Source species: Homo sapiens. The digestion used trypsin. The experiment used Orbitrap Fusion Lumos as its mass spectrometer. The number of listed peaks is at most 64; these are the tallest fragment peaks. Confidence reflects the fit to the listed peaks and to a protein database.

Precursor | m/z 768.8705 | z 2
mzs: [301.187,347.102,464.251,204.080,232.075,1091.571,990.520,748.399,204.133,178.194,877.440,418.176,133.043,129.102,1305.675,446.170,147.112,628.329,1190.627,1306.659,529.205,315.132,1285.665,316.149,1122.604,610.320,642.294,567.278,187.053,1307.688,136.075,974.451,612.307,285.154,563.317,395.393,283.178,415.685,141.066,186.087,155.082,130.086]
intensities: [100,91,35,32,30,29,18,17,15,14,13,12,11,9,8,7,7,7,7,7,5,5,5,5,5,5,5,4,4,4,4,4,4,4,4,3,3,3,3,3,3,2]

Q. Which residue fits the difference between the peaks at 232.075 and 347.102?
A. A gap of 115.027 fits aspartate (D), residue mass 115.027.

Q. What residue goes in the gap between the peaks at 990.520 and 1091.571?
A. A residue mass of 101.048, that of threonine (T), matches the observed gap of 101.051.

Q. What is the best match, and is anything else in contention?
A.
  C[Carbamidomethyl]ADVTLEGQVYPGK, 99%

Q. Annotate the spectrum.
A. 147.112: y1, 204.133: y2, 301.187: y3, 464.251: y4, 563.317: y5, 748.399: y7, 877.440: y8, 990.520: y9, 1091.571: y10, 1190.627: y11, 1305.675: y12, 232.075: b2, 347.102: b3, 446.170: b4, 129.102: y1-H2O, 130.086: y1-NH3, 283.178: y3-H2O, 529.205: b5-H2O, 642.294: b6-H2O, 133.043: a1, 204.080: a2, 418.176: a4, 155.082: internal PG, 186.087: internal GQ, 285.154: internal GQV, 315.132: internal EGQ, 316.149: internal DVT, 136.075: immonium Y

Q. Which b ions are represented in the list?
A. b2, b3 and b4.

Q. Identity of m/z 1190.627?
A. Ion y11 is the peak at m/z 1190.627: the last 11 residues (VTLEGQVYPGK), charge 1+.